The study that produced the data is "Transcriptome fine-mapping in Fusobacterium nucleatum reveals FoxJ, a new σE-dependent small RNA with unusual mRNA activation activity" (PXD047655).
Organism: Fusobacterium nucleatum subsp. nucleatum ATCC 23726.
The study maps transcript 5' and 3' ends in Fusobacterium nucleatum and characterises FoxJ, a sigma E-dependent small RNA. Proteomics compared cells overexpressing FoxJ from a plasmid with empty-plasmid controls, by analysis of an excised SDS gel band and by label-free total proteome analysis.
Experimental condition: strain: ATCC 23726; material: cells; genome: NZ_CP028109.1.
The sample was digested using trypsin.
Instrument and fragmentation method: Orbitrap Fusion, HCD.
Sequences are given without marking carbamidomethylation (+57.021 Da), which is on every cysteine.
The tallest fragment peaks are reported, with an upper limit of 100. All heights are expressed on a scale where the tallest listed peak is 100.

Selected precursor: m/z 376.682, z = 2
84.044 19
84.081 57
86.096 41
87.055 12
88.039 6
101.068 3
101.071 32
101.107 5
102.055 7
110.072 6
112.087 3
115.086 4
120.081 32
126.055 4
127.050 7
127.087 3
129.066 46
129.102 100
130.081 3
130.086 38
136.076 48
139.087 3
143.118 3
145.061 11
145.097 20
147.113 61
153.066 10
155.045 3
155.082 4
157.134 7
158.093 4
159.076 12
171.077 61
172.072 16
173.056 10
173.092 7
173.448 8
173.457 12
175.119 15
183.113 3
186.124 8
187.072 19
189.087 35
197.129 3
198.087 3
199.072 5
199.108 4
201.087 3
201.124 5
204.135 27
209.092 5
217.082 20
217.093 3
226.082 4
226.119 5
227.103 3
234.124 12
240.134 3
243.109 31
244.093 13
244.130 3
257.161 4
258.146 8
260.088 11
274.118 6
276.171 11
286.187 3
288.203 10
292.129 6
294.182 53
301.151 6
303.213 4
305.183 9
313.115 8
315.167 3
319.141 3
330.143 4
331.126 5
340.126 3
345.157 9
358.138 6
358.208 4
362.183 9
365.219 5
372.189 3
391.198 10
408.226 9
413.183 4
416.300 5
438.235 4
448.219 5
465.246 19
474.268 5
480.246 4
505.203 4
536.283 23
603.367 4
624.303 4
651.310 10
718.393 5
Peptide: TDAGNFK, very high
Molecular formula: C32H49N9O12
Intensity explained: 44%
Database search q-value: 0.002
Protein match: Pyridine nucleotide-disulfide oxidoreductase (trxB2, D5RD10)
Protein positions: 96-102
Organism: Fusobacterium nucleatum
Residues whose order the peaks leave open: none
Annotated peaks: imm K-NH3 (84.081); imm N (87.055); imm D (88.039); imm K (101.107); imm F (120.081); y1-H2O (129.102); y1-NH3 (130.086); y1 (147.113); a2 (189.087); b2-H2O (199.072); b2 (217.082); int. AGN (243.109); int. DAG (244.093); y2-H2O (276.171); y2 (294.182); int. GNF (319.141); int. DAGN (358.138); y3-NH3 (391.198); y3 (408.226); y4-NH3 (448.219); y4 (465.246); y5 (536.283); y6 (651.310)